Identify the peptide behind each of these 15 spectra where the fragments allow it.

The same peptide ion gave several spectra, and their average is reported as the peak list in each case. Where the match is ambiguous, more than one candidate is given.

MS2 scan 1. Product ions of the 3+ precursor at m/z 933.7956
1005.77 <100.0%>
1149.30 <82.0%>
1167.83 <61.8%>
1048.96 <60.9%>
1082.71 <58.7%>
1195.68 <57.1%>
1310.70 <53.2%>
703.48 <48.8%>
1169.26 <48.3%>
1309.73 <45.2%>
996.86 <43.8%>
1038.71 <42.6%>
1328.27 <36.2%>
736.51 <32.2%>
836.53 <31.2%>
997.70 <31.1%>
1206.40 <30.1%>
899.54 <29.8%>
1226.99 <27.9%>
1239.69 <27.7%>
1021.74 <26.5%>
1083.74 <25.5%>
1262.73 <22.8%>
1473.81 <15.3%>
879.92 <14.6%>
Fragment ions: 703.48 [y6]; 1038.71 [y9]; 1239.69 [y11]; 1082.71 [b9]; 1195.68 [b10]; 1310.70 [b11]; 1473.81 [b12]; 1005.77 [b17^2+]; 1048.96 [b18^2+]; 1149.30 [b20^2+]; 1206.40 [b21^2+]; 1021.74 [y9-17]; 1083.74 [b9 isotope]
Best candidate: TINKYDSFLLDYSSNTFSSINEIK, probability 90%
Bond coverage: 10 of 23

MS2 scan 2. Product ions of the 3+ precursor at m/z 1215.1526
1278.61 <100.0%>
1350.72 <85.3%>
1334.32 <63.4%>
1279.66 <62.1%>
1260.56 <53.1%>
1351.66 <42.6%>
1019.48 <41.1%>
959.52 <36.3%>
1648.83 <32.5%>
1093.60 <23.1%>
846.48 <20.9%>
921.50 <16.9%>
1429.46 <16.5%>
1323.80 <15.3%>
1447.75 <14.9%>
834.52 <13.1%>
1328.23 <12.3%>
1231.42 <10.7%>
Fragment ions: 1019.48 [y8]; 1350.72 [y11]; 1278.61 [b12]; 1231.42 [b23^2+]; 921.50 [y8-98]; 846.48 [b9-18]; 959.52 [b10-18]; 1260.56 [b12-18]; 1279.66 [b12 isotope]; 1351.66 [y11 isotope]
Best candidate: TGGTGDDFIIDWPDEDNNDDTPAYVVDEDLYS(+79.97), probability 50% / another sequence or form, probability 50%

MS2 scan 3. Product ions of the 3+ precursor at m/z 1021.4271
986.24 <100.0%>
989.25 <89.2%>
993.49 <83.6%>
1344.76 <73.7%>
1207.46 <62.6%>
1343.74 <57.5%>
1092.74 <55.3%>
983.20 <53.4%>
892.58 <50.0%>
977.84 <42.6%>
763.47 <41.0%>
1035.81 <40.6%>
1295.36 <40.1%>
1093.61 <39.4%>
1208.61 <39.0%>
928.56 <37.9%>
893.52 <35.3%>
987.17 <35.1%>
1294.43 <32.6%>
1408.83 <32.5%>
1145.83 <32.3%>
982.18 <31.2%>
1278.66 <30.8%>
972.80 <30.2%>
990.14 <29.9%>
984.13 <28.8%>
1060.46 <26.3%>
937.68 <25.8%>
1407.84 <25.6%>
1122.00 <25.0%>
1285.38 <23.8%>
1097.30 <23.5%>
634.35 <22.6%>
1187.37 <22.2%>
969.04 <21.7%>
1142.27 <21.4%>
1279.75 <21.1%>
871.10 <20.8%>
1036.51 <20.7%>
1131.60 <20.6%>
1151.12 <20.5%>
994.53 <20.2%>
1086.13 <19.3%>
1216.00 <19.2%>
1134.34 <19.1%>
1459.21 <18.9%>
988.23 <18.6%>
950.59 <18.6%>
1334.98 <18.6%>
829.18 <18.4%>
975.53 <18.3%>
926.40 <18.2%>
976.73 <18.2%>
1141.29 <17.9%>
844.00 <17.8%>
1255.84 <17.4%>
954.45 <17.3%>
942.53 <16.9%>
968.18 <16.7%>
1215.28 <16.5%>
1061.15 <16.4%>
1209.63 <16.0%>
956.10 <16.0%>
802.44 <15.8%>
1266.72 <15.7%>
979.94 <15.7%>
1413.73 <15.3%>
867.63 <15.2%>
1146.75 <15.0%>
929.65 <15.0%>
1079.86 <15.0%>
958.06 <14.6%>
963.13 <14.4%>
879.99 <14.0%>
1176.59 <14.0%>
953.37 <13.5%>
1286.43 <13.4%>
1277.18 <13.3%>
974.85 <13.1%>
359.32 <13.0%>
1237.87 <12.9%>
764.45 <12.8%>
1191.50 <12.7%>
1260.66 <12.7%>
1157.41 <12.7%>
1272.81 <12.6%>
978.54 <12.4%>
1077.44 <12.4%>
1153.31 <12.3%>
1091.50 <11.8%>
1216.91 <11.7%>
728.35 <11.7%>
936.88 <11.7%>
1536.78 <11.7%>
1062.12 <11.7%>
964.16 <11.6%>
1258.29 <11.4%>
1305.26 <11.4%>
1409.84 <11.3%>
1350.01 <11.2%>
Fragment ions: 634.35 [y6]; 763.47 [y7]; 892.58 [y8]; 993.49 [y9]; 1092.74 [y10]; 1207.46 [y11]; 1278.66 [y12]; 1536.78 [y14]; 1295.36 [y23^2+]; 802.44 [b7]; 928.56 [b16^2+]; 986.24 [b17^2+]; 1035.81 [b18^2+]; 1086.13 [b19^2+]; 1215.28 [b21^2+]; 1343.74 [b24^2+]; 975.53 [y9-18]; 1260.66 [y12-18]; 968.18 [y18-98^2+]; 844.00 [b15-98^2+]; 989.25 [precursor-98^3+]; 764.45 [y7 isotope]; 893.52 [y8 isotope]; 994.53 [y9 isotope]; 1093.61 [y10 isotope]; 1208.61 [y11 isotope]; 1279.75 [y12 isotope]
Best candidate: AC(+57.02)KNNVDDLDS(+79.97)DVEEADVTEESAVETK, probability 99%
Bond coverage: 11 of 26

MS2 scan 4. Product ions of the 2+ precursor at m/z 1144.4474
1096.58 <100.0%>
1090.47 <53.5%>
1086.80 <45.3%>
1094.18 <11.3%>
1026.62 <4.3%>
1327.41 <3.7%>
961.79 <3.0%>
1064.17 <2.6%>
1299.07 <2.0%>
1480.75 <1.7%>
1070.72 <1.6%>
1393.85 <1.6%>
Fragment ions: 1026.62 [y9]; 1327.41 [b12-98]
Best candidate: S(+79.97)YEGEENTGKSYEGEENTGK, probability 30% / SYEGEENTGKS(+79.97)YEGEENTGK, probability 15% / SYEGEENT(+79.97)GKSYEGEENTGK, probability 10% / another sequence or form, probability 45%

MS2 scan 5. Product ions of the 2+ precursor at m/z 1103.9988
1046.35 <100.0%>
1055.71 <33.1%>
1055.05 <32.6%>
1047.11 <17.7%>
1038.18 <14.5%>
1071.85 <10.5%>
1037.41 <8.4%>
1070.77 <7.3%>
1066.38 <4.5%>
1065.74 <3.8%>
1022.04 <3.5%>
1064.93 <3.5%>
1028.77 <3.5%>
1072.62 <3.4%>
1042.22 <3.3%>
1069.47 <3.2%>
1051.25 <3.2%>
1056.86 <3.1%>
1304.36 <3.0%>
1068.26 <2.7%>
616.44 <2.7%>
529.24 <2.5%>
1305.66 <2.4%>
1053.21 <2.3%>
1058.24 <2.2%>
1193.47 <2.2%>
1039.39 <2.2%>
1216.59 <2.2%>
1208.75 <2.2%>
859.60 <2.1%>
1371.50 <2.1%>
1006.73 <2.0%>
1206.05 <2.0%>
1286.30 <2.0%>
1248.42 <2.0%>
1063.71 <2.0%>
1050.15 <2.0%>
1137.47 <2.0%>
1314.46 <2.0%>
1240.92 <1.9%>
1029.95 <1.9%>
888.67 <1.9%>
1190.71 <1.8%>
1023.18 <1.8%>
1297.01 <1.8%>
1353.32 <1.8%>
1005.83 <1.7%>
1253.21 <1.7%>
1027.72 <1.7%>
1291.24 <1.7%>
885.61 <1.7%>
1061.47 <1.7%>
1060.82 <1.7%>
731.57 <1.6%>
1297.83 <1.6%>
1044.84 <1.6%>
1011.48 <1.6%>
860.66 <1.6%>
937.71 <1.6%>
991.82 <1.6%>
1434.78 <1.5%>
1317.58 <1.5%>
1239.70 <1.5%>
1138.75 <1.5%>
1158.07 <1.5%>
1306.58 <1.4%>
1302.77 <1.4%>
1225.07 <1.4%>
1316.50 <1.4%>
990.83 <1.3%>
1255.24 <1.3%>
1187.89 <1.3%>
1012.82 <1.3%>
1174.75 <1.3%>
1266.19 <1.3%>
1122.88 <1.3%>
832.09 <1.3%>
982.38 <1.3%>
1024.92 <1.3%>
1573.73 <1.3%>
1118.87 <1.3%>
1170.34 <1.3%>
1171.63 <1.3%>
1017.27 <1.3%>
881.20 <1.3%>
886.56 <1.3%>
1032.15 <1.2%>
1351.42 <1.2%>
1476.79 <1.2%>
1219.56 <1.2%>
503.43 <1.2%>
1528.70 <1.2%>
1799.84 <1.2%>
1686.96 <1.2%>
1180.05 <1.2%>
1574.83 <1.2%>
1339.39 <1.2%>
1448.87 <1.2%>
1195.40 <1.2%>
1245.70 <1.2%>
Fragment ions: 616.44 [y5]; 859.60 [y7]; 529.24 [b5-18]; 1216.59 [b10-17]; 1055.05 [precursor-98^2+]
Best candidate: EGFNVENLS(+79.97)YDKDILNEK, probability 98%
Bond coverage: 2 of 17

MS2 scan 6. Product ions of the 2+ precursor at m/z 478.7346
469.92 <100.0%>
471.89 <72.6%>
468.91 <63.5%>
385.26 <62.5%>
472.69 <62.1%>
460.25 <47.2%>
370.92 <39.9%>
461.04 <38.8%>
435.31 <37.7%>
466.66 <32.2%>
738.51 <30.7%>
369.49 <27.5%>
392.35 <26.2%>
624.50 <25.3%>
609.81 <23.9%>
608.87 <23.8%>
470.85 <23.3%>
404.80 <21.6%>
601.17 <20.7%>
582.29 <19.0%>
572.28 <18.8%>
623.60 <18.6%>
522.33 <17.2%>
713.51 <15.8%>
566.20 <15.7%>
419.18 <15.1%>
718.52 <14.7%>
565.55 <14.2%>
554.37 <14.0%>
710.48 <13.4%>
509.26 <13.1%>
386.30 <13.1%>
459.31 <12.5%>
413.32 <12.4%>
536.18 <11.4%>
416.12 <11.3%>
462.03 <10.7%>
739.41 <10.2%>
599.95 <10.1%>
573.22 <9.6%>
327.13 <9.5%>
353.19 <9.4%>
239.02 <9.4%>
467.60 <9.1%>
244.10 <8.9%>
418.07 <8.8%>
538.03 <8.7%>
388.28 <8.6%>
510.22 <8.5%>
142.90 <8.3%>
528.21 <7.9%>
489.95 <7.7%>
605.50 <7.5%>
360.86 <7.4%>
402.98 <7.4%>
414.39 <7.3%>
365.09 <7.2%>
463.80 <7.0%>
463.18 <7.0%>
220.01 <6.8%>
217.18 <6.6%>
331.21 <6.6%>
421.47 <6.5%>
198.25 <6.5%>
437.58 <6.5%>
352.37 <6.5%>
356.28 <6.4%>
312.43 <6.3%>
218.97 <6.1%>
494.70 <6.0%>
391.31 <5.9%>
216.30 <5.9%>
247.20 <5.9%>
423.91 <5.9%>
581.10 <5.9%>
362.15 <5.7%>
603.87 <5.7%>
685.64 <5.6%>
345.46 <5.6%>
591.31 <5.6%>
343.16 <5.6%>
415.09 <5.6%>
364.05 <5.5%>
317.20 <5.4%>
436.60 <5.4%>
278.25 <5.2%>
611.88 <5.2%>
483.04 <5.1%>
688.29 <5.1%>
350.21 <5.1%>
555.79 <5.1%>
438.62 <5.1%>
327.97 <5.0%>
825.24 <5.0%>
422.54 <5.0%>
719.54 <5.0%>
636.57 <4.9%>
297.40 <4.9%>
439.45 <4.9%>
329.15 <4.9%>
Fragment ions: 385.26 [y3]; 522.33 [y4]; 623.60 [y5]; 738.51 [y6]; 572.28 [b5]; 605.50 [y5-18]; 554.37 [b5-18]; 435.31 [b4 or y7^2+]; 469.92 [precursor-18^2+]; 386.30 [y3 isotope]; 573.22 [b5 isotope]; 739.41 [y6 isotope]
Best candidate: SMDTHPIR, probability 90%
Bond coverage: 4 of 7

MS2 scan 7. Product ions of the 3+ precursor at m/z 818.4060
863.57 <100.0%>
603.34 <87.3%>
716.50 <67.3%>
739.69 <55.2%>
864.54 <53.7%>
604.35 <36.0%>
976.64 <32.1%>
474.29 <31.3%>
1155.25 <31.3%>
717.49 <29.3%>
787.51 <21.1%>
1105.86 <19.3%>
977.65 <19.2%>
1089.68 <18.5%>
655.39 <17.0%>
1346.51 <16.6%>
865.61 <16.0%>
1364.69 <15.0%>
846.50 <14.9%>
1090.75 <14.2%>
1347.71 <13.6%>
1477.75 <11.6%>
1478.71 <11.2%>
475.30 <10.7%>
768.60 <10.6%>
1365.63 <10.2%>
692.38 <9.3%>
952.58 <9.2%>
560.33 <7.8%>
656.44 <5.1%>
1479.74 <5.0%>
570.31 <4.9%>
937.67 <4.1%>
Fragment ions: 474.29 [y4]; 603.34 [y5]; 716.50 [y6]; 863.57 [y7]; 976.64 [y8]; 1089.68 [y9]; 1364.69 [b12]; 1477.75 [b13]; 739.69 [b13^2+]; 846.50 [y7-17]; 952.58 [b9-98]; 475.30 [y4 isotope]; 604.35 [y5 isotope]; 717.49 [y6 isotope]; 864.54 [y7 isotope]; 977.65 [y8 isotope]; 1090.75 [y9 isotope]; 1365.63 [b12 isotope]; 1478.71 [b13 isotope]
Best candidate: LIS(+79.97)PEDMPSNSIILFLENNVK, probability 45% / LISPEDMPS(+79.97)NSIILFLENNVK, probability 35% / LISPEDMPSNS(+79.97)IILFLENNVK, probability 5%

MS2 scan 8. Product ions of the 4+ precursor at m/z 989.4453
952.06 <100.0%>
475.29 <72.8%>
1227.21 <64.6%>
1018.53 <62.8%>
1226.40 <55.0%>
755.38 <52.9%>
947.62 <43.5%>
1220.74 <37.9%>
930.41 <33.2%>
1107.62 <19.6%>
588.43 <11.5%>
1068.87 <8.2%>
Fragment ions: 475.29 [y4]; 588.43 [y5]; 1018.53 [y9]; 1220.74 [y33^3+]; 755.38 [b19^3+]
Best candidate: S(+79.97)KSTENIKEMMQPHNEANNISGNNTSDSNNITLNK, probability 10% / SKSTENIKEMMQPHNEANNIS(+79.97)GNNTSDSNNITLNK, probability 10% / SKS(+79.97)TENIKEMMQPHNEANNISGNNTSDSNNITLNK, probability 10% / SKSTENIKEMMQPHNEANNISGNNTS(+79.97)DSNNITLNK, probability 5% / another sequence or form, probability 65%

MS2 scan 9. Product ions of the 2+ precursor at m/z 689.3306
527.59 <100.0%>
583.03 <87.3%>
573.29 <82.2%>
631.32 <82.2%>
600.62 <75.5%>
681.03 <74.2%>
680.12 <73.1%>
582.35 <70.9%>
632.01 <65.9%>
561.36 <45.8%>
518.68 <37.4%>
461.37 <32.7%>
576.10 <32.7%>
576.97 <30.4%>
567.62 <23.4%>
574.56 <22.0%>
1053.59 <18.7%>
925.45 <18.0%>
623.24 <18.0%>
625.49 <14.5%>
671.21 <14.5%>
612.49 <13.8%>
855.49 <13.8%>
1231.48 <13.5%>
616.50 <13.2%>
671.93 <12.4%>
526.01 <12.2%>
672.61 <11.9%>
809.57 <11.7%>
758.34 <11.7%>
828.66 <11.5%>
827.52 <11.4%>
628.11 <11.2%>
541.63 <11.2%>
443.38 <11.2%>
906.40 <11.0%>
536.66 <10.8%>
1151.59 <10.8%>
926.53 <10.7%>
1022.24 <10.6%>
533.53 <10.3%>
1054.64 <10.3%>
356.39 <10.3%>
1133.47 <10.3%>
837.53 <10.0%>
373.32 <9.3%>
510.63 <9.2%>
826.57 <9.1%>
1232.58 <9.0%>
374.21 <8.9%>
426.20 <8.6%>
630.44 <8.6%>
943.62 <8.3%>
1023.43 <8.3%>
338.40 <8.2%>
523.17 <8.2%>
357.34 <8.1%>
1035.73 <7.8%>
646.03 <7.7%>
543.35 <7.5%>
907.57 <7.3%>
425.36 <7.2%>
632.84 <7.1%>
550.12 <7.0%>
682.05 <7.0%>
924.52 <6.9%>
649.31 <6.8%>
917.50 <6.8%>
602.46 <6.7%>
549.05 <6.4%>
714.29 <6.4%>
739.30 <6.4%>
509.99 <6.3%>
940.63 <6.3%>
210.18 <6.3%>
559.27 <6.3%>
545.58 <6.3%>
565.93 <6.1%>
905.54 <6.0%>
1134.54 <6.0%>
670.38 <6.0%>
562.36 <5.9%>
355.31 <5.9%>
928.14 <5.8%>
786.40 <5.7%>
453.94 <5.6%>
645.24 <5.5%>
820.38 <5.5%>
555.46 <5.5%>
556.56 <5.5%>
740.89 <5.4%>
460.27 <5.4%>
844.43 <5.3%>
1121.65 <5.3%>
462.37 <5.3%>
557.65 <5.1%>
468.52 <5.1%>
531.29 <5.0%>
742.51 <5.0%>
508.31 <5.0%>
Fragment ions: 461.37 [y4]; 574.56 [y5]; 855.49 [y7]; 1022.24 [y8]; 1121.65 [y9]; 561.36 [y9^2+]; 625.49 [y10^2+]; 356.39 [b3]; 523.17 [b4]; 917.50 [b7]; 1231.48 [b10]; 443.38 [y4-18]; 670.38 [y6-18]; 837.53 [y7-18]; 924.52 [y8-98]; 1151.59 [y10-98]; 338.40 [b3-18]; 425.36 [b4-98]; 786.40 [b6-18]; 906.40 [b8-98]; 453.94 [b8-98^2+]; 567.62 [b10-98^2+]; 616.50 [b10^2+ or y10-18^2+]; 680.12 [precursor-18^2+]; 462.37 [y4 isotope]; 907.57 [b8-98 isotope]; 1232.58 [b10 isotope]
Best candidate: KKVS(+79.97)S(+79.97)NLSNIK, probability 85% / KKVS(+79.97)SNLS(+79.97)NIK, probability 15%
Bond coverage: 7 of 10

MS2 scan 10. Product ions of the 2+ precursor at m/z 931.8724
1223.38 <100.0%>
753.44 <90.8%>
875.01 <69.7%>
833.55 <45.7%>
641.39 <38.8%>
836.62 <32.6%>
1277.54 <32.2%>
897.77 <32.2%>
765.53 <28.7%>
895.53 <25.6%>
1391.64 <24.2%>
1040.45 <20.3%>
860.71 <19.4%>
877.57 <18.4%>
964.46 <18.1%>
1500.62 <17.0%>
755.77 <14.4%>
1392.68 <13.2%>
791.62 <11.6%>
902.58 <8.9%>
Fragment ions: 753.44 [y6]; 1277.54 [y10]; 1391.64 [y11]; 1223.38 [b10]; 1500.62 [b12]; 964.46 [y8-17 or b8-17]; 1392.68 [y11 isotope]
Best candidate: SSC(+57.02)HNS(+79.97)EVEIYNSTR, probability 60% / SSC(+57.02)HNSEVEIYNS(+79.97)TR, probability 10% / SSC(+57.02)HNSEVEIYNST(+79.97)R, probability 5% / SSC(+57.02)HNSEVEIY(+79.97)NSTR, probability 5% / another sequence or form, probability 20%

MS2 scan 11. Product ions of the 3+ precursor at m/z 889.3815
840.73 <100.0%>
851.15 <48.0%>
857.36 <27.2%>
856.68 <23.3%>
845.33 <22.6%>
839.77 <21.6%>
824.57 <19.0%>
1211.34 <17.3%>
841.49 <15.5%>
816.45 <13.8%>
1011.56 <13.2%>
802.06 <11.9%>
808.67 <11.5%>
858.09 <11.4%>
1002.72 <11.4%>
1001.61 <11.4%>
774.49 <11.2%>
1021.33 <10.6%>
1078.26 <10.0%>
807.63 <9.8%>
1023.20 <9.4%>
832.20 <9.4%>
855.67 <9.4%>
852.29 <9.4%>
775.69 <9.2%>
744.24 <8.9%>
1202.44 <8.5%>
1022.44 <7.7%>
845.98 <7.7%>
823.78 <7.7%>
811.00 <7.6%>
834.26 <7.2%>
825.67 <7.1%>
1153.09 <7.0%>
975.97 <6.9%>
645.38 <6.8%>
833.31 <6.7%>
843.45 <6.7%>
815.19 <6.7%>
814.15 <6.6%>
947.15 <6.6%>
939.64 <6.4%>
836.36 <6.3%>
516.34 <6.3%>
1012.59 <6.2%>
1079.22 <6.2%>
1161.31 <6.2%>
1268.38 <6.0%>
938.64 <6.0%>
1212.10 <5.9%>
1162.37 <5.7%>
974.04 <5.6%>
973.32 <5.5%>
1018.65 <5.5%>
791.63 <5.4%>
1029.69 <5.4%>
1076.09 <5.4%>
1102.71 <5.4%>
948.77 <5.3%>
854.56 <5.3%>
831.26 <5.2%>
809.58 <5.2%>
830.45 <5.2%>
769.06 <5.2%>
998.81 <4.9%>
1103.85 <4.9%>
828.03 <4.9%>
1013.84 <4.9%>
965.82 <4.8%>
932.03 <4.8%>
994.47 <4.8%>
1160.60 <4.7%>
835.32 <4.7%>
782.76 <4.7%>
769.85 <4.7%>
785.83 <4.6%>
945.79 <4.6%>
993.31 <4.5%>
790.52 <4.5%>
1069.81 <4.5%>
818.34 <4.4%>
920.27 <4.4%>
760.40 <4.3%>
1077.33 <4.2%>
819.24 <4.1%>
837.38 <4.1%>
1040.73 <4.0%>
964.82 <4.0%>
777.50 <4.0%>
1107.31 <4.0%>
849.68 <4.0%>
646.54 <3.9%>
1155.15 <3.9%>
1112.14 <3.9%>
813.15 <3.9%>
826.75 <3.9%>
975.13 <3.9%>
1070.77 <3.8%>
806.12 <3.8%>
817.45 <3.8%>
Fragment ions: 516.34 [y4]; 645.38 [y5]; 1001.61 [y8]; 744.24 [y12^2+]; 808.67 [y13^2+]; 1211.34 [y19^2+]; 1011.56 [b16^2+]; 824.57 [b13-18^2+]; 840.73 [b14-98^2+]; 856.68 [precursor-98^3+]
Best candidate: MNTFENS(+79.97)FERNNTLNEENNLR, probability 85% / MNTFENSFERNNT(+79.97)LNEENNLR, probability 15%
Bond coverage: 6 of 20

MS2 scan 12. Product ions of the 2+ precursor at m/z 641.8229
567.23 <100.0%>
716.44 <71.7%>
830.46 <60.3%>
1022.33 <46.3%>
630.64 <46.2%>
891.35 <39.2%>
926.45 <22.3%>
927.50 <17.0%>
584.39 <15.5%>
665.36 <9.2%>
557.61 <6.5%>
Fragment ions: 716.44 [y6]; 830.46 [y7]; 567.23 [b5]; 1022.33 [b9]; 584.39 [y5-17]; 926.45 [y8-18]; 665.36 [b6-17]
Best candidate: E(-18.01)NLNNDLLNNK, probability 90%
Bond coverage: 3 of 10

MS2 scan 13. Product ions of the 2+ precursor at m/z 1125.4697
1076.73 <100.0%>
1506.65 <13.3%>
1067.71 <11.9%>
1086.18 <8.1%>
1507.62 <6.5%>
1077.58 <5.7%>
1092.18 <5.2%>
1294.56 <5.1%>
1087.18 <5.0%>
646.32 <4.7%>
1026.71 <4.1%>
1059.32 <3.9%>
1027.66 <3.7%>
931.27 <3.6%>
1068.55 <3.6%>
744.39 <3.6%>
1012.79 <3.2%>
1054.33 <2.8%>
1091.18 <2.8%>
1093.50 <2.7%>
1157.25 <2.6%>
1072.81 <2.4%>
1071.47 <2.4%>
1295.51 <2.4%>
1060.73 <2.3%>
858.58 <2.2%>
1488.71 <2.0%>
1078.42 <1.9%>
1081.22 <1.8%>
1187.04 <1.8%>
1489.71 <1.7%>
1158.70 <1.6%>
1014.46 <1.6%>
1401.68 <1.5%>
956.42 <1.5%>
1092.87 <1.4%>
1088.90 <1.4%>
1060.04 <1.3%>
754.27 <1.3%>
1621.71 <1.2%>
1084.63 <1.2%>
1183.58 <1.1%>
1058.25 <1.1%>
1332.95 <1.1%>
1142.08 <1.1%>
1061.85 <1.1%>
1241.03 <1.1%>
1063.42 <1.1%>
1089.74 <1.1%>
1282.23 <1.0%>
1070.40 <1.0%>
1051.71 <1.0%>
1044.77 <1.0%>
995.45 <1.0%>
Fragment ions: 1294.56 [y10]; 1506.65 [y12]; 744.39 [b6]; 1093.50 [b9]; 1488.71 [y12-18]; 646.32 [b6-98]; 858.58 [b8-98]; 995.45 [b9-98]; 1183.58 [b11-98]; 1076.73 [precursor-98^2+]; 1295.51 [y10 isotope]; 1507.62 [y12 isotope]
Best candidate: KYS(+79.97)VADPDHGMQFEEFNR, probability 90%
Bond coverage: 3 of 17

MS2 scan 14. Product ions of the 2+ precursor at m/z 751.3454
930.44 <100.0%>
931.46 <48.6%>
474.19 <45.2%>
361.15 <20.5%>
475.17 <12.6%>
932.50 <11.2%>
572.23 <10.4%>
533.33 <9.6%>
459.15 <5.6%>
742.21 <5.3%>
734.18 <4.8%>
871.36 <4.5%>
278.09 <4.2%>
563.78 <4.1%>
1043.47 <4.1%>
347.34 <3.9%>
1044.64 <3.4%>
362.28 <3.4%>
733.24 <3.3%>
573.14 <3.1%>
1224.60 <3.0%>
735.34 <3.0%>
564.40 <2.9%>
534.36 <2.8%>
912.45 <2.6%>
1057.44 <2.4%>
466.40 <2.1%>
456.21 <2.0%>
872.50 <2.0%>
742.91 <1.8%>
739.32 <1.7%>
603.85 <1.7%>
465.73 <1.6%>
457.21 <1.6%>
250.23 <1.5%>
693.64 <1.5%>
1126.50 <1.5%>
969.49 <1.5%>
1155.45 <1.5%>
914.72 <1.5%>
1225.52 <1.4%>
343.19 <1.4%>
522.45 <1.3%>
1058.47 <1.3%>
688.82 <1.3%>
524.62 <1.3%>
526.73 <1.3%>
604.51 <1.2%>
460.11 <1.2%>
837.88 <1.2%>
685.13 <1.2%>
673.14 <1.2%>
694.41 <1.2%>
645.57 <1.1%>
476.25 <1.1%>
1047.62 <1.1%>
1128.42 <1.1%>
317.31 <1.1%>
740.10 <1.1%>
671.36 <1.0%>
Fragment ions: 347.34 [y3]; 533.33 [y4]; 930.44 [y8]; 1043.47 [y9]; 1224.60 [y10]; 278.09 [b2]; 459.15 [b3]; 572.23 [b4]; 912.45 [y8-18]; 563.78 [y10-98^2+]; 361.15 [b3-98]; 474.19 [b4-98]; 871.36 [b8-98]; 1057.44 [b9-98]; 362.28 [b3-98 isotope]; 460.11 [b3 isotope]; 475.17 [b4-98 isotope]; 534.36 [y4 isotope]; 573.14 [b4 isotope]; 872.50 [b8-98 isotope]; 931.46 [y8 isotope]; 1058.47 [b9-98 isotope]; 1225.52 [y10 isotope]
Best candidate: NYT(+79.97)IPQTAWATR, probability 99%
Bond coverage: 5 of 11

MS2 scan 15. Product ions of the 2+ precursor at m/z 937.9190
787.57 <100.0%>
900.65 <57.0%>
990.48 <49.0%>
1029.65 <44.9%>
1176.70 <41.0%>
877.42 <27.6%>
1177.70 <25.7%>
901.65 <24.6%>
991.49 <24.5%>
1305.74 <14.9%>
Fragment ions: 787.57 [y7]; 900.65 [y8]; 1029.65 [y9]; 1176.70 [y10]; 1305.74 [y11]; 877.42 [b8-98]; 990.48 [b9-98]; 901.65 [y8 isotope]; 991.49 [b9-98 isotope]; 1177.70 [y10 isotope]
Best candidate: TGS(+79.97)DEEFEIGDILEIK, probability 60% / T(+79.97)GSDEEFEIGDILEIK, probability 30%

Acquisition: Taxon: Plasmodium falciparum. Ion dissociation was performed by CID. MS2 resolution: low (0.5 m/z tolerance).